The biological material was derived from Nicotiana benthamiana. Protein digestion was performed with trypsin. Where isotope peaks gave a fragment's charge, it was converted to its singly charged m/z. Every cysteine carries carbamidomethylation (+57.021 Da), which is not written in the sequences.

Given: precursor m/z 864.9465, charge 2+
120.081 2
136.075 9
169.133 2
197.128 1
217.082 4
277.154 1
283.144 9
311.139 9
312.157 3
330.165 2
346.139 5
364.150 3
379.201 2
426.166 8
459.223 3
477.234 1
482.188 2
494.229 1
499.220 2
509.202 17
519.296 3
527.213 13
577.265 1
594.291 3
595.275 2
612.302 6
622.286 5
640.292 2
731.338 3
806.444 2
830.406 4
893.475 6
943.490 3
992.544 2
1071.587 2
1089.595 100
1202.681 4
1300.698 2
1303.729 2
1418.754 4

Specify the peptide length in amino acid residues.
A total of 15 residues.

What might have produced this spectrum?
* YFDTIPVSSSLCVLK	0.99

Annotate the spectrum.
1089.595 -> y10; 509.202 -> b4-H2O; 527.213 -> b4; 283.144 -> a2; 136.075 -> immonium Y; 311.139 -> b2; 426.166 -> b3; 893.475 -> y8; 612.302 -> a5; 346.139 -> internal FDT-H2O; 622.286 -> b5-H2O; 1202.681 -> y11; 1418.754 -> y13; 217.082 -> internal DT; 364.150 -> internal FDT; 519.296 -> y4; 312.157 -> internal DTI-H2O; 120.081 -> immonium F; 1303.729 -> y12; 992.544 -> y9; 640.292 -> b5; 330.165 -> internal DTI; 806.444 -> y7; 1071.587 -> y10-H2O; 169.133 -> internal PV-CO; 499.220 -> a4; 197.128 -> internal PV; 477.234 -> internal FDTI

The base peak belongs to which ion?
m/z 1089.595, ion y10, the last 10 residues (PVSSSLCVLK), charge 1+.

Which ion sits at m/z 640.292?
The m/z 640.292 peak is b5, meaning the first 5 residues (YFDTI), charge 1+.